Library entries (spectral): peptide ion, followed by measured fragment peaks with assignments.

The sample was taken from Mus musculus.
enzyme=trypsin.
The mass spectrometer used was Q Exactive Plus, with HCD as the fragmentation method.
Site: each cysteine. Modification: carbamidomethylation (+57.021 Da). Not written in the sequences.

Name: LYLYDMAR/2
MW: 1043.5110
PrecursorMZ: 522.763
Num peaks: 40
84.04 104
84.08 158
86.10 999 immonium L/I
97.44 221
101.07 46
102.06 93
110.07 385
120.08 166
129.10 246
130.09 87
136.08 604 immonium Y
143.12 123
147.11 112
169.13 95
171.11 45
173.13 105
175.12 207 y1
187.14 206
197.13 95
199.18 54
201.12 53
211.18 53
242.15 149
244.17 159
249.16 382 a2
270.15 84
272.14 45
277.15 135 b2
296.16 115
377.20 140 y3
379.14 46
407.14 86
531.28 107
603.31 93
655.28 273 y5
733.36 94
768.37 320 y6
803.42 139
830.41 143
931.43 46 y7
Confidence: 0.99

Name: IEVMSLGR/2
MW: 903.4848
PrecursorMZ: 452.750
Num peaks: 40
66.63 14
69.07 17
70.07 53
72.08 158 immonium V
84.04 37 immonium E-18
84.08 43
86.10 999 immonium L/I
97.45 41
102.06 58 immonium E
104.05 36 immonium M
110.07 22
120.08 133
128.11 16
129.10 68
130.09 16
136.08 60
143.12 39
146.06 19
147.11 41
155.12 17
173.13 22 int SL-28
175.12 84 y1
183.11 15 int SL-18
197.13 37
199.18 104
201.12 21 int SL
215.14 256 a2
227.18 35
243.13 280 b2
336.23 15
342.20 14 b3
418.21 17
432.25 106 y4
435.24 36
435.33 149
563.29 169 y5
662.36 327 y6
677.36 90
773.40 15 y7-18
791.40 102 y7
Confidence: 0.99